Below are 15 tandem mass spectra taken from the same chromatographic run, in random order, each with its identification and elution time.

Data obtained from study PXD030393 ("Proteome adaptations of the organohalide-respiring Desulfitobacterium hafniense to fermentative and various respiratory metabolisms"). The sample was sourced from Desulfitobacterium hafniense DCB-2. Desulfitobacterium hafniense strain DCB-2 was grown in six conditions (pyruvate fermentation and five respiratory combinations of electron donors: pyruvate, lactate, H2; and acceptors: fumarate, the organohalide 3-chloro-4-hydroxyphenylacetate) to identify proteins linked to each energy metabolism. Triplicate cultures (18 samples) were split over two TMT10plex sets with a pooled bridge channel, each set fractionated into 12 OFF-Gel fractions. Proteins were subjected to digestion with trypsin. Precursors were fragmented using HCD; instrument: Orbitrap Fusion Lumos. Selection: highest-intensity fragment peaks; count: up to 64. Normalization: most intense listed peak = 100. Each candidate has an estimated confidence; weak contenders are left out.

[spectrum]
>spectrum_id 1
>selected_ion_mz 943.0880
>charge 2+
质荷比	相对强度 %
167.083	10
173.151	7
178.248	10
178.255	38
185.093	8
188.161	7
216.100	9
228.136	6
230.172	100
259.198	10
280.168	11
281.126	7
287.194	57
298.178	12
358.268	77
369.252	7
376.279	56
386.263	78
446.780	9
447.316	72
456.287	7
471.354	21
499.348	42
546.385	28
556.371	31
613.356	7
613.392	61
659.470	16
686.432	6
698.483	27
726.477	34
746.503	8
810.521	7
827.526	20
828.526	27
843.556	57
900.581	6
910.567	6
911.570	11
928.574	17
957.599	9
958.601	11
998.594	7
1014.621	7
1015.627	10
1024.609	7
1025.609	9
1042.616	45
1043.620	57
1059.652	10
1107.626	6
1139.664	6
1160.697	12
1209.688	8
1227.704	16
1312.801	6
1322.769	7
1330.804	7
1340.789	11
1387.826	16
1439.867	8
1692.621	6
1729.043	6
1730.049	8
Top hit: [TMT6plex]-GVIGGITTNPSLVAK[TMT6plex]
Probability: 99%
Matched peaks: 167.08: PS-H2O internal, 185.09: PS internal, 216.10: TN internal, 228.14: IGG internal, 230.17: cleaved tag, 259.20: a(1), 280.17: PSL-H2O internal, 287.19: b(1), 298.18: PSL internal, 358.27: a(2), 376.28: y(1), 386.26: b(2), 447.32: y(2), 471.35: a(3), 499.35: b(3), 546.39: y(3), 556.37: b(4), 613.39: b(5), 659.47: y(4), 698.48: a(6), 726.48: b(6), 746.50: y(5), 827.53: b(7), 843.56: y(6), 900.58: a(8), 910.57: b(8)-H2O, 928.57: b(8), 957.60: y(7), 1014.62: a(9), 1024.61: b(9)-H2O, 1025.61: b(9)-H2O isotope, 1042.62: b(9), 1043.62: b(9) isotope, 1139.66: b(10), 1209.69: b(11)-NH3, 1322.77: b(12)-NH3
tR = 95.0 min

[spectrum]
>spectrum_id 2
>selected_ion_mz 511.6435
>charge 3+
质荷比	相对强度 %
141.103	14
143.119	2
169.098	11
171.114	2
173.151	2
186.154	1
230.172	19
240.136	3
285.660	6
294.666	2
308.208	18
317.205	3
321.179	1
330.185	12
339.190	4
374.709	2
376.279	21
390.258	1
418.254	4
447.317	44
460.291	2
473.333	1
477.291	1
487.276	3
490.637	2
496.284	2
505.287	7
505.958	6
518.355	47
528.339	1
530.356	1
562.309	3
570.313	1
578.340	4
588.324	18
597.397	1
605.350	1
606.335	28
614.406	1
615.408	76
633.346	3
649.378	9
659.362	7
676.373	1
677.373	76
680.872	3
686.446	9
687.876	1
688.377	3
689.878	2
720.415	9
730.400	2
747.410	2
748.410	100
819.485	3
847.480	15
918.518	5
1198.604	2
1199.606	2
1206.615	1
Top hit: [TMT6plex]-STSTAAVAPAAK[TMT6plex]
Probability: 99%
Matched peaks: 141.10: AP-CO internal, 143.12: AV-CO internal, 169.10: AP internal, 171.11: AV internal, 230.17: cleaved tag, 240.14: APA internal, 308.21: y(4)++, 317.21: b(1), 376.28: y(1), 390.26: a(2), 418.25: b(2), 447.32: y(2), 477.29: a(3), 487.28: b(3)-H2O, 505.29: b(3), 518.36: y(3), 578.34: a(4), 588.32: b(4)-H2O, 597.40: y(4)-H2O, 606.34: b(4), 615.41: y(4), 649.38: a(5), 659.36: b(5)-H2O, 677.37: b(5), 686.45: y(5), 720.42: a(6), 730.40: b(6)-H2O, 748.41: b(6), 819.49: a(7), 847.48: b(7), 918.52: b(8)
tR = 60.9 min

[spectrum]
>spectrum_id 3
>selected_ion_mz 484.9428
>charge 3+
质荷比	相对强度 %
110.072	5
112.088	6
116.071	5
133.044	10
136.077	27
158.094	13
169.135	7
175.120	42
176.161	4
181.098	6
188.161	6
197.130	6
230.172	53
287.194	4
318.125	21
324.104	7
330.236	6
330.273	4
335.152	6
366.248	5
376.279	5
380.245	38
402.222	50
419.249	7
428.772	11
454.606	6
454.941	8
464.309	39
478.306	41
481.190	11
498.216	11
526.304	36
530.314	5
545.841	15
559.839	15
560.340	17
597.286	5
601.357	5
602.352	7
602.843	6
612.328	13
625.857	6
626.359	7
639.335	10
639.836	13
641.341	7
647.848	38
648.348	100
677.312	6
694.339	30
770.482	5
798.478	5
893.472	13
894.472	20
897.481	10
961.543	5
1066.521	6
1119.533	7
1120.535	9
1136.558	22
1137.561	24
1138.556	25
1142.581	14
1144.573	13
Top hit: [TMT6plex]-GDK[TMT6plex]PVYC[Carbamidomethyl]R
Probability: 99%
Matched peaks: 112.09: imm R-NH3, 133.04: imm C(cam), 136.08: imm Y, 158.09: y(1)-NH3, 175.12: y(1), 230.17: cleaved tag, 287.19: b(1), 318.13: y(2)-NH3, 335.15: y(2), 380.25: b(3)++, 402.22: b(2), 428.77: b(4)++, 478.31: b(5)++, 481.19: y(3)-NH3, 498.22: y(3), 526.30: y(6)++, 559.84: b(6)++, 560.34: b(6)++ isotope, 597.29: y(4), 677.31: y(5)-NH3, 694.34: y(5)
tR = 53.8 min

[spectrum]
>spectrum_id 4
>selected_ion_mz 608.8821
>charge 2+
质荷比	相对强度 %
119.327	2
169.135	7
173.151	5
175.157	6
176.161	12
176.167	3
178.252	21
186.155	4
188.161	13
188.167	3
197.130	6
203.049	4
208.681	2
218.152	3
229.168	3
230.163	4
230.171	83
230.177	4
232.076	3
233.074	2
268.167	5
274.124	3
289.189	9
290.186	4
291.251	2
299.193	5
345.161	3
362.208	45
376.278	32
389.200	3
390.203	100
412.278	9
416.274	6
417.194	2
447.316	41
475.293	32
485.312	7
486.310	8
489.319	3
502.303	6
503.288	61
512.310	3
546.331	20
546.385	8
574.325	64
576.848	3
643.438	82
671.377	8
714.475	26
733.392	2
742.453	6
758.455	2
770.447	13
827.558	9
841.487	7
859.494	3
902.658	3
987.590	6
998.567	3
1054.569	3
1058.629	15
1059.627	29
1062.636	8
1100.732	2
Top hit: [TMT6plex]-C[Carbamidomethyl]LAPVAK[TMT6plex]
Probability: 99%
Matched peaks: 169.14: PV-CO internal, 197.13: PV internal, 230.17: cleaved tag, 268.17: APV internal, 362.21: a(1), 376.28: y(1), 390.20: b(1), 447.32: y(2), 475.29: a(2), 503.29: b(2), 546.33: a(3), 546.39: y(3), 574.33: b(3), 643.44: y(4), 671.38: b(4), 714.48: y(5), 742.45: a(5), 770.45: b(5), 827.56: y(6), 841.49: b(6)
tR = 71.6 min

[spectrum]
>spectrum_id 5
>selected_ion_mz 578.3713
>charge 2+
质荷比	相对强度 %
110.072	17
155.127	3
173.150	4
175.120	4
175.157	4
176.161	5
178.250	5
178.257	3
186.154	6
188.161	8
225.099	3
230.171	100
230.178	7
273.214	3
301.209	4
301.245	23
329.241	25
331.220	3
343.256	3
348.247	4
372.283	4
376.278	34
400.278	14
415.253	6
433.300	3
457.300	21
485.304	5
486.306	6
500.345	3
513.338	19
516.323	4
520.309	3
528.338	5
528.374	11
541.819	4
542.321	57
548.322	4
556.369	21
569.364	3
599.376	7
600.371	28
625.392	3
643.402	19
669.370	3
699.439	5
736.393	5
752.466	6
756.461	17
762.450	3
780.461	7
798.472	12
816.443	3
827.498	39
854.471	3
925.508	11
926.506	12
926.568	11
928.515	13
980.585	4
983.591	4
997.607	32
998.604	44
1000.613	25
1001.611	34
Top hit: [TMT6plex]-VAGVSHK[TMT6plex]
Probability: 99%
Matched peaks: 110.07: imm H, 230.17: cleaved tag, 301.25: a(1), 329.24: b(1), 372.28: a(2), 376.28: y(1), 400.28: b(2), 457.30: b(3), 513.34: y(2), 528.37: a(4), 556.37: b(4), 569.36: prec-H2O++, 600.37: y(3), 625.39: b(5)-H2O, 643.40: b(5), 699.44: y(4), 752.47: a(6), 756.46: y(5), 762.45: b(6)-H2O, 780.46: b(6), 827.50: y(6)
tR = 52.0 min

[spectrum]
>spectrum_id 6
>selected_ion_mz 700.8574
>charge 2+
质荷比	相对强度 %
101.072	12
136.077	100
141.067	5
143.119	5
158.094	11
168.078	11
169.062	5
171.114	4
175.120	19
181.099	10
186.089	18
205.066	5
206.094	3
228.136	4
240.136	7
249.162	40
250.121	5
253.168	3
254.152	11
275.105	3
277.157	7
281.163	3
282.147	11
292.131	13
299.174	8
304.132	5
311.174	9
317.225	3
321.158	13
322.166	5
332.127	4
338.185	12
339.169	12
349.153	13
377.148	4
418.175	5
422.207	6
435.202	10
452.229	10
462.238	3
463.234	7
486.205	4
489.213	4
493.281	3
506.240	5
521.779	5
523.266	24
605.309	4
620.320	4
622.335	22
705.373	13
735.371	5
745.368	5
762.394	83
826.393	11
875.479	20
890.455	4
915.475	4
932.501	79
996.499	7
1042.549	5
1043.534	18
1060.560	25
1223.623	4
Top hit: LYQGIGM[Oxidation]VANYR
Probability: 99%
Matched peaks: 101.07: imm Q, 136.08: imm Y, 158.09: y(1)-NH3, 175.12: y(1), 228.14: GIG internal, 249.16: a(2), 277.16: b(2), 299.17: QGI internal, 304.13: GM[Oxidation]V internal, 321.16: y(2)-NH3, 338.19: y(2), 349.15: YQG internal, 435.20: y(3)-NH3, 452.23: y(3), 462.24: b(4), 506.24: y(4)-NH3, 523.27: y(4), 605.31: y(5)-NH3, 622.34: y(5), 705.37: y(6)-CH4SO, 762.39: y(7)-CH4SO, 826.39: y(7), 875.48: y(8)-CH4SO, 932.50: y(9)-CH4SO, 996.50: y(9), 1060.56: y(10)-CH4SO, 1223.62: y(11)-CH4SO
tR = 70.6 min

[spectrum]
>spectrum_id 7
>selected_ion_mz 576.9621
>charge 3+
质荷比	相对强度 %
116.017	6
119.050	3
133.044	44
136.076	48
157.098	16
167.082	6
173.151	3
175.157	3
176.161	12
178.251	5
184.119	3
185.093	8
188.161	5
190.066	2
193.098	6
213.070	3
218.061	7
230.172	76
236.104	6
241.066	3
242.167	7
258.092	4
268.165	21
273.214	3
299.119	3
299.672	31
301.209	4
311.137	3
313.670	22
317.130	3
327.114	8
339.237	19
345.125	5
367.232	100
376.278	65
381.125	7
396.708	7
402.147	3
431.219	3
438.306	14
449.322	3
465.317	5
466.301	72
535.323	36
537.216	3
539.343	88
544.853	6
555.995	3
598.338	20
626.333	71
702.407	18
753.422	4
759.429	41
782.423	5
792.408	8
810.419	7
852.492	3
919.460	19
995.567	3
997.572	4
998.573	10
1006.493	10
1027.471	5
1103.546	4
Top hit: [TMT6plex]-HVC[Carbamidomethyl]PSC[Carbamidomethyl]GYYK[TMT6plex]
Probability: 99%
Matched peaks: 133.04: imm C(cam), 136.08: imm Y, 157.10: PS-CO internal, 167.08: PS-H2O internal, 184.12: b(1)++, 185.09: PS internal, 190.07: C[Carbamidomethyl]G-CO internal, 218.06: C[Carbamidomethyl]G internal, 230.17: cleaved tag, 258.09: C[Carbamidomethyl]P internal, 313.67: b(3)++, 327.11: C[Carbamidomethyl]PS-H2O internal, 339.24: a(1), 345.13: C[Carbamidomethyl]PS internal, 367.23: b(1), 376.28: y(1), 381.13: C[Carbamidomethyl]GY internal, 396.71: b(5)-H2O++, 402.15: PSC[Carbamidomethyl]G internal, 438.31: a(2), 466.30: b(2), 539.34: y(2), 598.34: a(3), 626.33: b(3), 702.41: y(3), 759.43: y(4), 782.42: a(5), 792.41: b(5)-H2O, 810.42: b(5), 919.46: y(5), 1006.49: y(6), 1027.47: b(7), 1103.55: y(7)
tR = 59.6 min

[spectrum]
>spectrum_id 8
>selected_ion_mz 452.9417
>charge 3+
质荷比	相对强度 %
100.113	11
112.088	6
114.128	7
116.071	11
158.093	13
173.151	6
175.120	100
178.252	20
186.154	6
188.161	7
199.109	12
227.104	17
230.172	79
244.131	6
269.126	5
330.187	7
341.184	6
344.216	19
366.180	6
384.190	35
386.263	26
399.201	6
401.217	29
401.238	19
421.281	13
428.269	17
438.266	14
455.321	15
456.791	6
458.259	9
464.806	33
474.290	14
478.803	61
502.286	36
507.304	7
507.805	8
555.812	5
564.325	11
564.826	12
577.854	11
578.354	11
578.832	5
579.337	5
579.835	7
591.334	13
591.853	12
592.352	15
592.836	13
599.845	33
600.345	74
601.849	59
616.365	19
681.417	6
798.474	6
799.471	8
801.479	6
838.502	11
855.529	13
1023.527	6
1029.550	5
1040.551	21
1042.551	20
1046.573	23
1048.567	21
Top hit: [TMT6plex]-NGTPK[TMT6plex]PER
Probability: 95%
Matched peaks: 112.09: imm R-NH3, 158.09: y(1)-NH3, 175.12: y(1), 230.17: cleaved tag, 344.22: b(1), 384.19: y(3)-NH3, 401.22: y(3), 401.24: b(2), 428.27: y(5)++, 474.29: a(3), 478.80: b(5)++, 502.29: b(3), 507.30: y(7)++, 507.81: y(7)++ isotope, 591.85: b(7)++, 592.35: b(7)++ isotope, 681.42: PK[TMT6plex]PE internal, 838.50: y(5)-NH3, 855.53: y(5)
tR = 44.1 min

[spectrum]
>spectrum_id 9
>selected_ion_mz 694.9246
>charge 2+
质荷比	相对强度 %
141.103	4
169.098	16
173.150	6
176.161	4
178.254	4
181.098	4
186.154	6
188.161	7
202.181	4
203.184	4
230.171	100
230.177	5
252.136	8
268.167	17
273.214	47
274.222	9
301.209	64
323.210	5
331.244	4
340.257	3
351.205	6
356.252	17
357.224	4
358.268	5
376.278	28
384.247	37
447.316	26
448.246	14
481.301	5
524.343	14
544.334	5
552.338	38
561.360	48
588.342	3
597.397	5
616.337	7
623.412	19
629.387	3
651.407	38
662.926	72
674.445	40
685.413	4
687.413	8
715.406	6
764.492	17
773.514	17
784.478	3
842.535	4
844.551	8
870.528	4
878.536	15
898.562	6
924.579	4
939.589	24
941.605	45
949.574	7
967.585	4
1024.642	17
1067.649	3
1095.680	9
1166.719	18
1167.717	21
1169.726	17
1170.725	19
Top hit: [TMT6plex]-AM[Oxidation]PAVINAK[TMT6plex]
Probability: 99%
Matched peaks: 230.17: cleaved tag, 268.17: PAV internal, 273.21: a(1), 301.21: b(1), 358.27: y(1)-H2O, 376.28: y(1), 384.25: b(2)-CH4SO, 447.32: y(2), 448.25: b(2), 481.30: b(3)-CH4SO, 544.33: y(3)-NH3, 552.34: b(4)-CH4SO, 561.36: y(3), 588.34: a(4), 616.34: b(4), 651.41: b(5)-CH4SO, 662.93: prec-CH4SO++, 674.45: y(4), 687.41: a(5), 715.41: b(5), 764.49: b(6)-CH4SO, 773.51: y(5), 844.55: y(6), 878.54: b(7)-CH4SO, 924.58: y(7)-NH3, 941.61: y(7), 949.57: b(8)-CH4SO, 1024.64: y(8)-CH4SO
tR = 67.7 min

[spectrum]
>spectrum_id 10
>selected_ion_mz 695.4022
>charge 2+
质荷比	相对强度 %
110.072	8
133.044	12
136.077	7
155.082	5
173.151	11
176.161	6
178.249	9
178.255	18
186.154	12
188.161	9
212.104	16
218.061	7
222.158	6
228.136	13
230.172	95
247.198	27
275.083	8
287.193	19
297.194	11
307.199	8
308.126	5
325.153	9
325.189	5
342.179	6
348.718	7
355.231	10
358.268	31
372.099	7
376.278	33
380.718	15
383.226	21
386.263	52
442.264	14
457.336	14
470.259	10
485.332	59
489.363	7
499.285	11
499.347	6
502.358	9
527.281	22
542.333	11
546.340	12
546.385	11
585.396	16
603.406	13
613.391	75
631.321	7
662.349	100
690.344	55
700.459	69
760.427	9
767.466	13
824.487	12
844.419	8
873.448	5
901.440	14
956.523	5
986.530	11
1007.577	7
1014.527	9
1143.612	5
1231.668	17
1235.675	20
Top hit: [TMT6plex]-H[Oxidation]SGYPGGLK[TMT6plex]
Probability: 90%
Matched peaks: 110.07: imm H, 136.08: imm Y, 212.10: PGG internal, 228.14: GGL internal, 230.17: cleaved tag, 308.13: SGY internal, 325.19: PGGL internal, 355.23: a(1), 358.27: y(1)-H2O, 376.28: y(1), 383.23: b(1), 442.26: a(2), 470.26: b(2), 489.36: y(2), 499.29: a(3), 527.28: b(3), 546.39: y(3), 585.40: y(4)-H2O, 603.41: y(4), 662.35: a(4), 690.34: b(4), 700.46: y(5), 844.42: b(6), 873.45: a(7), 901.44: b(7), 986.53: a(8), 1007.58: y(8), 1014.53: b(8)
tR = 66.6 min

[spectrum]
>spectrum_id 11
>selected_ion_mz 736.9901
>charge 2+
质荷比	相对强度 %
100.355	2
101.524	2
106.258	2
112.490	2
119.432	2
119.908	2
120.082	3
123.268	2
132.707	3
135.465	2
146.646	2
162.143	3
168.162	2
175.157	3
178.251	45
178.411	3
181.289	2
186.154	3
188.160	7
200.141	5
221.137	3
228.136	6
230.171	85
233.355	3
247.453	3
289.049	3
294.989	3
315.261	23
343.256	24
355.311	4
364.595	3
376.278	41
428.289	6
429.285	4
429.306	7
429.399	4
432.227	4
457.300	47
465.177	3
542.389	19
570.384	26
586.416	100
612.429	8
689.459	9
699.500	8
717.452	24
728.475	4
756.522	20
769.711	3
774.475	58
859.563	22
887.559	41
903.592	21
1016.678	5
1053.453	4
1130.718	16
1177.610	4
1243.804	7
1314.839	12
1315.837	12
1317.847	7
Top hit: [TMT6plex]-INLFGLPLK[TMT6plex]
Probability: 99%
Matched peaks: 120.08: imm F, 200.14: NL-CO internal, 228.14: NL internal, 230.17: cleaved tag, 315.26: a(1), 343.26: b(1), 376.28: y(1), 429.31: a(2), 432.23: NLFG internal, 457.30: b(2), 542.39: a(3), 570.38: b(3), 586.42: y(3), 689.46: a(4), 699.50: y(4), 717.45: b(4), 728.48: prec-NH3++, 756.52: y(5), 774.48: b(5), 859.56: a(6), 887.56: b(6), 903.59: y(6), 1016.68: y(7), 1130.72: y(8)
tR = 121.0 min

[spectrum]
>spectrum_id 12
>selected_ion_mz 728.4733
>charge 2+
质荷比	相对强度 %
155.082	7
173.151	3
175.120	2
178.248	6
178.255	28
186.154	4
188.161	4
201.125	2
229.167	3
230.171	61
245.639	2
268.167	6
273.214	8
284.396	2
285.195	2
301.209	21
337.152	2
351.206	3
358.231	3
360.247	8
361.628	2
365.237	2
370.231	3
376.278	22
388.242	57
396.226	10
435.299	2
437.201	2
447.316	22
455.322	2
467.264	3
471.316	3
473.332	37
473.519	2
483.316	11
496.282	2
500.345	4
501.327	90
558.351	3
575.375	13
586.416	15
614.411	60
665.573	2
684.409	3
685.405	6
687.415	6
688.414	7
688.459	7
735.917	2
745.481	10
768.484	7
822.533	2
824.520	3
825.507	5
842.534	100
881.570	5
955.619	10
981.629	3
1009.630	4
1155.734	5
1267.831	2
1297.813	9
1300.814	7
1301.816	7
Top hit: [TMT6plex]-ASLIPGLQAK[TMT6plex]
Probability: 99%
Matched peaks: 155.08: PG internal, 201.13: SL internal, 230.17: cleaved tag, 268.17: IPG internal, 273.21: a(1), 301.21: b(1), 360.25: a(2), 370.23: b(2)-H2O, 376.28: y(1), 388.24: b(2), 396.23: PGLQ internal, 447.32: y(2), 467.26: PGLQA internal, 473.33: a(3), 483.32: b(3)-H2O, 501.33: b(3), 558.35: y(3)-NH3, 575.38: y(3), 586.42: a(4), 614.41: b(4), 688.46: y(4), 745.48: y(5), 768.48: b(6), 825.51: y(6)-NH3, 842.53: y(6), 881.57: b(7), 955.62: y(7), 981.63: a(8), 1009.63: b(8), 1155.73: y(9)
tR = 95.3 min

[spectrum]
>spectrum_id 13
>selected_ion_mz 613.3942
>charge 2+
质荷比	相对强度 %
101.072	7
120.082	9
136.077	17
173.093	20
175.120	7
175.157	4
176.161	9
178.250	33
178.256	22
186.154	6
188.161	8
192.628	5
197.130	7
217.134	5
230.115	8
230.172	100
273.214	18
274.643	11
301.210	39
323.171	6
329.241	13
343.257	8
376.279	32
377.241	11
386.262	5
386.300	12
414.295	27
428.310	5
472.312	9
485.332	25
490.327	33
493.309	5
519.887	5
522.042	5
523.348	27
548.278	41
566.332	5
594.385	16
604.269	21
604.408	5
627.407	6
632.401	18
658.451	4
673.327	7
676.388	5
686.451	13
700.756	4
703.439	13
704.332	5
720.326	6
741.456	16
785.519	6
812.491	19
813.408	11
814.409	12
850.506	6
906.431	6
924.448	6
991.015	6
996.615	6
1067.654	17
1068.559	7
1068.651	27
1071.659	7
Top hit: [TMT6plex]-AIAFAFK[TMT6plex]
Probability: 99%
Matched peaks: 120.08: imm F, 230.17: cleaved tag, 273.21: a(1), 301.21: b(1), 376.28: y(1), 386.30: a(2), 414.30: b(2), 485.33: b(3), 523.35: y(2), 594.39: y(3), 604.41: a(4), 632.40: b(4), 703.44: b(5), 741.46: y(4), 812.49: y(5), 850.51: b(6)
tR = 100.6 min

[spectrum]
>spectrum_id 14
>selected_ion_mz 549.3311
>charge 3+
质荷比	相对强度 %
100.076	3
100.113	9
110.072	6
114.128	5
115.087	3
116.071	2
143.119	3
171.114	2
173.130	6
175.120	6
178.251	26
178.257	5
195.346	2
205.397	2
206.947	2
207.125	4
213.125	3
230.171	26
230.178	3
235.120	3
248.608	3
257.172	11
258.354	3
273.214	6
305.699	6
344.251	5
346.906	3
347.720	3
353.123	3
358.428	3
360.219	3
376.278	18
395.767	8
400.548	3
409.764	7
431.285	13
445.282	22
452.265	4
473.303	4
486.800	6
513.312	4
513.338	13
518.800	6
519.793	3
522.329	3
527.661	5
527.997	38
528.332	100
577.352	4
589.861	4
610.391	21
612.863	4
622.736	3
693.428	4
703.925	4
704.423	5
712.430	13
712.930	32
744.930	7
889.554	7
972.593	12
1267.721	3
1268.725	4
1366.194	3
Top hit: [TMT6plex]-K[TMT6plex]GSSAM[Oxidation]PHK[TMT6plex]
Probability: 98%
Matched peaks: 110.07: imm H, 230.17: cleaved tag, 257.17: y(2)++, 305.70: y(3)++, 376.28: y(1), 409.76: b(4)++, 445.28: b(5)++, 513.34: y(2), 518.80: b(6)++, 528.00: prec-CH4SO+++, 610.39: y(3), 693.43: y(4)-CH4SO, 889.55: b(5), 972.59: b(6)-CH4SO
tR = 45.1 min

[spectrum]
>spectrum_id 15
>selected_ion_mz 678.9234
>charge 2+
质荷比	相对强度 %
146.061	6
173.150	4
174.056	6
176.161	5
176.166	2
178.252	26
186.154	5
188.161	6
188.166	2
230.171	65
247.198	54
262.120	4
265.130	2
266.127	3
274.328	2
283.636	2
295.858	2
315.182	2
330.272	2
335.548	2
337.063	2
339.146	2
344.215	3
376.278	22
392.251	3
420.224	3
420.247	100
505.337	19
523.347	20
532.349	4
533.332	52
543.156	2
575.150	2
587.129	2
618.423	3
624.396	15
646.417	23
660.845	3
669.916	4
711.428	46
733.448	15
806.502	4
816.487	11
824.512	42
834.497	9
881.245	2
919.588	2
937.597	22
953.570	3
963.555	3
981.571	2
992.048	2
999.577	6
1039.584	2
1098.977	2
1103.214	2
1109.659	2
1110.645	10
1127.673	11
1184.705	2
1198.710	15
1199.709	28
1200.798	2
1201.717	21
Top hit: [TMT6plex]-W[Trp->Kynurenin]IISTFK[TMT6plex]
Probability: 90%
Matched peaks: 230.17: cleaved tag, 376.28: y(1), 392.25: a(1), 420.25: b(1), 505.34: a(2), 523.35: y(2), 533.33: b(2), 618.42: a(3), 624.40: y(3), 646.42: b(3), 669.92: prec-H2O++, 711.43: y(4), 733.45: b(4), 806.50: y(5)-H2O, 816.49: b(5)-H2O, 824.51: y(5), 834.50: b(5), 919.59: y(6)-H2O, 937.60: y(6), 953.57: a(6), 963.56: b(6)-H2O, 981.57: b(6)
tR = 107.3 min